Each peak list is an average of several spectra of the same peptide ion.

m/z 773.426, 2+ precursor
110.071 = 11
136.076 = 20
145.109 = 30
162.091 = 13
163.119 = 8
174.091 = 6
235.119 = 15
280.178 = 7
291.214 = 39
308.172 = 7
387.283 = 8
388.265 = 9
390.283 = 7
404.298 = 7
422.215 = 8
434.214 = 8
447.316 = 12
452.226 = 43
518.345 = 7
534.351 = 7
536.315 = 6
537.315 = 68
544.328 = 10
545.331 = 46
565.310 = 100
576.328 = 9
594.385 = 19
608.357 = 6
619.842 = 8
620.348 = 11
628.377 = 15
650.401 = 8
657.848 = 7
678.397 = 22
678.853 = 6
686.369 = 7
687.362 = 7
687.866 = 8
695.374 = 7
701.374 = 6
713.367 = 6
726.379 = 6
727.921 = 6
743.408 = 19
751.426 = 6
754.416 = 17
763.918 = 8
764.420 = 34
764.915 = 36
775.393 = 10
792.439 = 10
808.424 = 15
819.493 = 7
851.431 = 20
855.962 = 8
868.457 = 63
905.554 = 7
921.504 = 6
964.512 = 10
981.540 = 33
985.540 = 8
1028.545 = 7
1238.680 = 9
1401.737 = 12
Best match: [iTRAQ4plex]-YSGLINC[Carbamidomethyl]FK[iTRAQ4plex]R
Posterior probability: 99%
Could also be: none
PTMs: an iTRAQ 4-plex tag on the N-terminus, carbamidomethylation on C7 and an iTRAQ 4-plex tag on K9; Calculated monoisotopic mass: 1544.8377 Da; Share of listed intensity explained: 61%; Bonds covered: 9 of 9; Residues the ladder does not order: none
Ions assigned: 136.08 (imm Y) | 145.11 (tag ion) | 280.18 (a1) | 308.17 (b1) | 434.21 (b3-H2O) | 447.32 (y2) | 452.23 (b3) | 537.32 (a4) | 565.31 (b4) | 576.33 (y8^2) | 594.39 (y3) | 619.84 (y9^2) | 620.35 (y9^2 isotope) | 650.40 (a5) | 678.40 (b5) | 686.37 (b9^2) | 754.42 (y4) | 764.42 (precursor-H2O^2) | 764.92 (precursor-NH3^2) | 792.44 (b6) | 851.43 (y5-NH3) | 868.46 (y5) | 964.51 (y6-NH3) | 981.54 (y6) | 1238.68 (y9)

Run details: The sample under study is from Plasmodium falciparum. Fragment ions were generated by HCD.